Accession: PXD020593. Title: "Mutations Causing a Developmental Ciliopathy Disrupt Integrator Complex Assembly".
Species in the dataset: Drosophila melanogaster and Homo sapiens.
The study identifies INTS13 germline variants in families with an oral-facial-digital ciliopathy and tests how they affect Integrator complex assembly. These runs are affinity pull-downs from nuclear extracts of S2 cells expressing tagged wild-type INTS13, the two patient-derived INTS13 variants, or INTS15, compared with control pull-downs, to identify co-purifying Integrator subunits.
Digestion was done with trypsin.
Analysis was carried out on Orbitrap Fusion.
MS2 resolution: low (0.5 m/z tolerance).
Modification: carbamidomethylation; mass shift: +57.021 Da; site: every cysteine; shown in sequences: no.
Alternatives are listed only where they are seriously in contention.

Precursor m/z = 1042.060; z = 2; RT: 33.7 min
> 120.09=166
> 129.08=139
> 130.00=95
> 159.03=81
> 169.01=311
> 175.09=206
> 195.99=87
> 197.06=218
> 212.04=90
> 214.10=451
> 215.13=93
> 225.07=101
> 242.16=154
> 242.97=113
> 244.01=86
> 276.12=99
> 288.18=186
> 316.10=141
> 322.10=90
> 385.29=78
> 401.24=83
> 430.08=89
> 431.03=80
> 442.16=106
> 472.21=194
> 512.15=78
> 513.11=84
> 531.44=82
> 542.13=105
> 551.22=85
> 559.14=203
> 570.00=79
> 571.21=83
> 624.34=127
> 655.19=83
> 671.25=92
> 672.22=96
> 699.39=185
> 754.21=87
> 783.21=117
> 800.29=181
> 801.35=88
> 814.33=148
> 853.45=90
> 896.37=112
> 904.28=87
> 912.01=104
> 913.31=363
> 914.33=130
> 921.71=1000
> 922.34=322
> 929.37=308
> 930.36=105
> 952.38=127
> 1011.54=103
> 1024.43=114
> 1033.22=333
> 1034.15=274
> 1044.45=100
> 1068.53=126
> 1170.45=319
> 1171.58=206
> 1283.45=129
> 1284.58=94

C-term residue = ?
Arginine, R.

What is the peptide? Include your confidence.
QIPAFNELQLDDQVALLR
Confidence in the match: 99%

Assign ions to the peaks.
m/z 120.09: F immonium
m/z 175.09: y1
m/z 214.10: a2
m/z 225.07: b2-NH3
m/z 242.16: b2
m/z 288.18: y2
m/z 322.10: b3-NH3
m/z 401.24: y3
m/z 472.21: y4
m/z 571.21: y5
m/z 671.25: b6
m/z 699.39: y6
m/z 783.21: b7-NH3
m/z 800.29: b7
m/z 801.35: b7 M+1
m/z 814.33: y7
m/z 896.37: b8-NH3
m/z 913.31: b8
m/z 914.33: b8 M+1
m/z 921.71: y16++
m/z 929.37: y8
m/z 930.36: y8 M+1
m/z 1024.43: b9-NH3 or y9-H2O
m/z 1033.22: p-H2O++
m/z 1170.45: y10
m/z 1171.58: y10 M+1
m/z 1283.45: y11
m/z 1284.58: y11 M+1

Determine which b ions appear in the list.
b2, b6, b7 and b8.

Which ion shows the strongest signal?
The ion y16++ accounts for m/z 921.71: the last 16 residues (PAFNELQLDDQVALLR), charge 2+.

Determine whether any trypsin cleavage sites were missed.
None were missed.

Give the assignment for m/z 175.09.
The annotation at m/z 175.09 is y1, which stands for the last residue (R), charge 1+.